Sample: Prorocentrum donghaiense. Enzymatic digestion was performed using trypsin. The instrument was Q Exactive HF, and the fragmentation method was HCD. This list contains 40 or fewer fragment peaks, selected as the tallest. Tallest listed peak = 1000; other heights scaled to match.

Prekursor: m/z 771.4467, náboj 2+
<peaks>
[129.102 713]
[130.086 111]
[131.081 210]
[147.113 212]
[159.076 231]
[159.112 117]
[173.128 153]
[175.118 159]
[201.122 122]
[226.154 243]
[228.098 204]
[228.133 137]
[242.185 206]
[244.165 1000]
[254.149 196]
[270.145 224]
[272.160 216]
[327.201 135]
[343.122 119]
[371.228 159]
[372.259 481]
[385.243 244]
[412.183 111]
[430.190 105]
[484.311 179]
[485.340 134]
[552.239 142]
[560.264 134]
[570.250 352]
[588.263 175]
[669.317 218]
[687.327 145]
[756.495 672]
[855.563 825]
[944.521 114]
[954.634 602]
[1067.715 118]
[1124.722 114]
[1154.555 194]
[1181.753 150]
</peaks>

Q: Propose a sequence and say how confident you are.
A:
- GTSDGGLVVGTIIKPK: almost certain

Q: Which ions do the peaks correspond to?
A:
m/z 129.102: y1-H2O+
m/z 130.086: y1-NH3+
m/z 131.081: a2+
m/z 147.113: y1+
m/z 159.076: b2+
m/z 226.154: y2-H2O+
m/z 228.098: b3-H2O+
m/z 228.133: internal GGL
m/z 242.185: internal IK
m/z 244.165: y2+
m/z 254.149: internal GTI-H2O
m/z 272.160: internal GTI
m/z 327.201: internal GGLV
m/z 343.122: b4-H2O+
m/z 371.228: internal VGTI
m/z 372.259: y3+
m/z 385.243: internal GTII
m/z 485.340: y4+
m/z 560.264: a7+
m/z 570.250: b7-H2O+
m/z 588.263: b7+
m/z 669.317: b8-H2O+
m/z 687.327: b8+
m/z 756.495: y7+
m/z 855.563: y8+
m/z 954.634: y9+
m/z 1067.715: y10+
m/z 1181.753: y12+

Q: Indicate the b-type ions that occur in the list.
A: b2, b7 and b8.

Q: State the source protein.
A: ribulose-bisphosphate carboxylase (rbcL, U3NM23), residues 277 to 292.

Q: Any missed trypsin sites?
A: Missed cleavages: none.

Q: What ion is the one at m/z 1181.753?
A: m/z 1181.753 is identified as y12+, representing the last 12 residues (GGLVVGTIIKPK), charge 1+.